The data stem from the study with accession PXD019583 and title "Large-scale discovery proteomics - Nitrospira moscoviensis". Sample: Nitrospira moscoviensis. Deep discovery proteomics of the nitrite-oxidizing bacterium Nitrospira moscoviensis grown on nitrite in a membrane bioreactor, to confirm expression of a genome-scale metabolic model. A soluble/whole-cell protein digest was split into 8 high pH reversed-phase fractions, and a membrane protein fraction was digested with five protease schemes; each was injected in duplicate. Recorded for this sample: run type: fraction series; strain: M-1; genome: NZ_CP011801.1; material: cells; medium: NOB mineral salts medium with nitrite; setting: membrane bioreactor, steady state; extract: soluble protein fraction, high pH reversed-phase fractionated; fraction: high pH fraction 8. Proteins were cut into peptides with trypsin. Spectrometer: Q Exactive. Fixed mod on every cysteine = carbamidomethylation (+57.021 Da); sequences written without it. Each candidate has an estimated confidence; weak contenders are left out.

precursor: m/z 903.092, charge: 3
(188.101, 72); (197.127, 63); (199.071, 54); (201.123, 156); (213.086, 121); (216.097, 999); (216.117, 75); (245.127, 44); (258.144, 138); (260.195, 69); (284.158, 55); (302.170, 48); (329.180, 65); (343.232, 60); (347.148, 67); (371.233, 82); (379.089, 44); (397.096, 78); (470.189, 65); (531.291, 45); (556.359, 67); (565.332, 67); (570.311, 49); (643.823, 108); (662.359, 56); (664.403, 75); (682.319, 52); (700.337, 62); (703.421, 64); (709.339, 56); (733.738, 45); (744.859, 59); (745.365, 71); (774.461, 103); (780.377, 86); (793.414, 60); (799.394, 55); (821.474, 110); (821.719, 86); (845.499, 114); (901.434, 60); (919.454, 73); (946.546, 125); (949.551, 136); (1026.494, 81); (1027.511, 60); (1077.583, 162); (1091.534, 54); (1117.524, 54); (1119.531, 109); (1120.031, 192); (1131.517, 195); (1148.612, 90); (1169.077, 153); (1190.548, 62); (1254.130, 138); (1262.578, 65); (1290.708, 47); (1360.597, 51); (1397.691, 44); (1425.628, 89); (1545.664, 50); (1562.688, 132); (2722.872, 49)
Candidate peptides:
- TNLPDFGTVTVHYMPDQECLELK [90%]
Modified residues: only the fixed ones; Calculated mass: 2706.2669 Da; Matched intensity: 39%; Order not shown by the fragments: T1-N2, P4-V11, P15-D16, Q17-E18, C19-E21, L22-K23
Peak assignments: 260.195 y2; 662.359 y5; 919.454 y7; 1131.517 y9; 1262.578 y10; 1425.628 y11; 1562.688 y12; 216.097 b2; 329.180 b3; 371.233 y3-H2O; 901.434 y7-H2O; 1545.664 y12-NH3; 199.071 b2-NH3; 188.101 a2; 258.144 internal GTV; 284.158 internal TVT-H2O; 302.170 internal TVT; 470.189 internal PDQE